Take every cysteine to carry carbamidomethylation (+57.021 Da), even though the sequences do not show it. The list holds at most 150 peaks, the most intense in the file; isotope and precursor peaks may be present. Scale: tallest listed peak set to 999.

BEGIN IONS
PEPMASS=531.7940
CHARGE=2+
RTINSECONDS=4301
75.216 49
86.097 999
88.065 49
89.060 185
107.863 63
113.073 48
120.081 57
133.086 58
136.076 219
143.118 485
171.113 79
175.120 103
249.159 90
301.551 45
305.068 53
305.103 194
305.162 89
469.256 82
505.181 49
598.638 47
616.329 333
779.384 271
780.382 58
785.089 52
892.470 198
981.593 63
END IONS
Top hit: GIIYFFFR
Estimated confidence: 99%
Close rivals: none close
Mods: none | Molecular formula: C56H75N11O10 | Share of listed intensity explained: 74% | From protein: BTB domain transcription factor (SMACR_00291, A0A8S9A470) | Protein's organism: Sordaria macrospora | Precursor neutral mass: 1061.573 Da | Residues the ladder does not order: G1-I2
Peak labels:
L/I immonium 86.097
F immonium 120.081
Y immonium 136.076
a2 143.118
b2 171.113
y1 175.120
y2-NH3 305.162
y3 469.256
y4 616.329
y5 779.384
y5 13C 780.382
y6 892.470

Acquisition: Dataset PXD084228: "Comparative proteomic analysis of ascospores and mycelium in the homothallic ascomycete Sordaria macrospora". Organism of origin: Sordaria macrospora. Experimental condition: genotype: wild type; medium: SWG medium. The proteins underwent trypsin digestion. For these measurements the instrument was Q Exactive HF and fragmentation was done by HCD.